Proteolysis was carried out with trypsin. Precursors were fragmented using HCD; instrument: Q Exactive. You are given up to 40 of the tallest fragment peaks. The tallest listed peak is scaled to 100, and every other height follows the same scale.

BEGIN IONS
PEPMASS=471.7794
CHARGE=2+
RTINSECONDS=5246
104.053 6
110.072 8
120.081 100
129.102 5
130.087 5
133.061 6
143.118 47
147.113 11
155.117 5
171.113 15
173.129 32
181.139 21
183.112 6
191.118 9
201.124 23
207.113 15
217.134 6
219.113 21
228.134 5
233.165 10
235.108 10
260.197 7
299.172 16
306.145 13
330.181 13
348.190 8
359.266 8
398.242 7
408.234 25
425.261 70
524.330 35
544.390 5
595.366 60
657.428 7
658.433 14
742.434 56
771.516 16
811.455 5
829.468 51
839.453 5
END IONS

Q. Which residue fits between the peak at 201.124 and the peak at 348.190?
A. The separation is 147.066, consistent with phenylalanine (F) at residue mass 147.068.

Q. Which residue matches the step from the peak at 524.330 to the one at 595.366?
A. The residue mass of alanine (A) is 71.037, which matches the gap of 71.036.

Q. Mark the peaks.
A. 120.081 [Imm-F], 425.261 [y3], 595.366 [y5], 742.434 [y6], 829.468 [y7], 143.118 [internal AV-CO], 524.330 [y4], 173.129 [a2], 408.234 [y3-NH3], 201.124 [b2], 181.139 [y1], 219.113 [internal FA], 171.113 [internal AV], 207.113 [internal SF-CO], 330.181 [b3-H2O], 306.145 [internal SFA], 235.108 [internal SF], 191.118 [internal FA-CO], 348.190 [b3], 183.112 [b2-H2O], 811.455 [y7-H2O]

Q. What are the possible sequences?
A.
  LSFAVPFR[Label:13C(6)], 99%

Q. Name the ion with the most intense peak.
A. For m/z 120.081, the assignment is Imm-F: the immonium ion of phenylalanine.